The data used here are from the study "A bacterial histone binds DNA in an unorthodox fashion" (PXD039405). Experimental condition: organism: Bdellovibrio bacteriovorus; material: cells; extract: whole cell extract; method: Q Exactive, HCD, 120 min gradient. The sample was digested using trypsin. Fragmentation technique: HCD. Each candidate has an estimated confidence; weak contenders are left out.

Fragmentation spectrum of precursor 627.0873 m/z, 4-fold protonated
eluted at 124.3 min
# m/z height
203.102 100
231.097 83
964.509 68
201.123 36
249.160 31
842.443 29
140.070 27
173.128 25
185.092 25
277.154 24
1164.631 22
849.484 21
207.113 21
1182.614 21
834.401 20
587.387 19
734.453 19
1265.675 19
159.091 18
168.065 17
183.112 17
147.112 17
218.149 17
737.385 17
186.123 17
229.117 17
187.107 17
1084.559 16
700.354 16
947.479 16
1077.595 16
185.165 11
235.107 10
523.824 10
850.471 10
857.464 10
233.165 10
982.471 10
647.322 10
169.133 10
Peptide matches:
1. TEVSPIHISYLTSLDDFAK(+57.02)IAK, probability 0.35
2. anything else, probability 0.65
Observed mass: 2504.320 Da
Annotated peaks: a2 at 203.102, b2 at 231.097, b9 at 964.509, y2-NH3 at 201.123, internal YL-CO at 249.160, internal SP at 185.092, internal YL at 277.154, y10 at 1164.631, y7 at 849.484, y5 at 587.387, y6 at 734.453, y11 at 1265.675, y1 at 147.112, y2 at 218.149, internal EV at 229.117, internal VS at 187.107, y8-NH3 at 947.479, y9 at 1077.595